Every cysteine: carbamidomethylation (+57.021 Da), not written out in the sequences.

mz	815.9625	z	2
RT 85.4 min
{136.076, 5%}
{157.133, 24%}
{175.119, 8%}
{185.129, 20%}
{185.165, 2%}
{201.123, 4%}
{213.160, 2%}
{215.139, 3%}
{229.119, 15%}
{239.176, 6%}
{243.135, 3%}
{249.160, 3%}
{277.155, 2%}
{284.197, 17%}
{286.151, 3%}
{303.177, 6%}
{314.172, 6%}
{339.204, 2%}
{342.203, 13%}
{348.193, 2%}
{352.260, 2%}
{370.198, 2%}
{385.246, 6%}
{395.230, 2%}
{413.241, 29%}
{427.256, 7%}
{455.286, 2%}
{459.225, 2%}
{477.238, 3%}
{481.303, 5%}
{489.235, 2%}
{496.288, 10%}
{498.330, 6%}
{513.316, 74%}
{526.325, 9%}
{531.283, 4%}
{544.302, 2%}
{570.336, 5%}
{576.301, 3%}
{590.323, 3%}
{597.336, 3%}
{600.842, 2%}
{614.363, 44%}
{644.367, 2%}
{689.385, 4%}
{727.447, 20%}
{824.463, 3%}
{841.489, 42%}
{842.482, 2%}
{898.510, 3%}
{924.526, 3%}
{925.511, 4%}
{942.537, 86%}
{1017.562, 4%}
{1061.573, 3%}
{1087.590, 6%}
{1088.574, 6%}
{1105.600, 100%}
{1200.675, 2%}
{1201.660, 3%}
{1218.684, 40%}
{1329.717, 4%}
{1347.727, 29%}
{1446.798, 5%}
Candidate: ALVELYTNLTPIQR
ID confidence: firm
Molecular formula: C74H123N19O22
Calculated monoisotopic mass: 1629.9090 Da
Mass error: +0.9 ppm
Explained intensity: 92%
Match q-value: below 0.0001
Measured neutral mass: 1629.910 Da
Peak labels: y9 = 1105.600, y8 = 942.537, y4 = 513.316, y5 = 614.363, y7 = 841.489, y10 = 1218.684, b4 = 413.241, y11 = 1347.727, a2 = 157.133, y6 = 727.447, b2 = 185.129, b3 = 284.197, internal-VE = 229.119, internal-LVE = 342.203, y4-NH3 = 496.288, b5 = 526.325, y1 = 175.119, a5 = 498.330, y9-H2O = 1087.590, a4 = 385.246, y2 = 303.177, y9-NH3 = 1088.574, y12 = 1446.798, Y immonium = 136.076, y11-H2O = 1329.717, b9 = 1017.562, internal-VE-CO = 201.123, y8-NH3 = 925.511, b6 = 689.385, y10-NH3 = 1201.660, y7-NH3 = 824.463, internal-LY-CO = 249.160, internal-LT = 215.139, internal-EL = 243.135, y8-H2O = 924.526, y5-NH3 = 597.336, y2-NH3 = 286.151, y9-H2O(2+) = 544.302, y10-H2O = 1200.675, internal-LV = 213.160, internal-LV-CO = 185.165, internal-LVEL = 455.286, b4-H2O = 395.230, y10-H2O(2+) = 600.842, internal-PIQ = 339.204, internal-LY = 277.155

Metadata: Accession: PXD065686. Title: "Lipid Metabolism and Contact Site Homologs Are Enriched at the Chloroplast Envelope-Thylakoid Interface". The sample derives from Lathyrus oleraceus. Recorded for this sample: material: chloroplast membrane fraction; extract: sucrose gradient membrane fraction, in-gel tryptic digest. Digestion enzyme: trypsin. Spectra were acquired on Orbitrap Eclipse.